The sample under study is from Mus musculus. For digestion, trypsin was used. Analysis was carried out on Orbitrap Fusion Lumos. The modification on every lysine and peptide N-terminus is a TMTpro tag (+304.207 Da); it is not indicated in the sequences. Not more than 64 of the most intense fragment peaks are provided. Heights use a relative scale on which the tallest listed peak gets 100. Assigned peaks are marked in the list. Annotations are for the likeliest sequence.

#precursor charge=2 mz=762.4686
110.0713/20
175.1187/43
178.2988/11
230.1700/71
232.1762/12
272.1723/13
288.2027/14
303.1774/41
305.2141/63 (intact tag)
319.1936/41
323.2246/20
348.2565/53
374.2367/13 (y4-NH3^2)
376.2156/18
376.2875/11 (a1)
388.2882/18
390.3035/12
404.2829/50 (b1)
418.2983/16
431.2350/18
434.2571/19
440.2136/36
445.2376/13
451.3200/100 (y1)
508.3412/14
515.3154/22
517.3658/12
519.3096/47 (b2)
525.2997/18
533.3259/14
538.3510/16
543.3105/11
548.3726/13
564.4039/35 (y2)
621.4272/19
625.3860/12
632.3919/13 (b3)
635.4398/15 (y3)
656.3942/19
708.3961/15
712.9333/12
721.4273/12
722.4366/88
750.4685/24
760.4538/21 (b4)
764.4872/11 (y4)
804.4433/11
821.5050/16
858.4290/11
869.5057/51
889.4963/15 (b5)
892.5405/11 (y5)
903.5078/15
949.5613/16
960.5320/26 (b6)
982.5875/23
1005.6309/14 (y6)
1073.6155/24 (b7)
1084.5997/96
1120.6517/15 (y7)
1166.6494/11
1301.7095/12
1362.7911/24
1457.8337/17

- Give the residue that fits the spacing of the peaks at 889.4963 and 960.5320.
  With a residue mass of 71.0371, alanine (A) matches the gap of 71.0357.

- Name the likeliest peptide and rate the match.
  VDIQEALK
Probability: 99%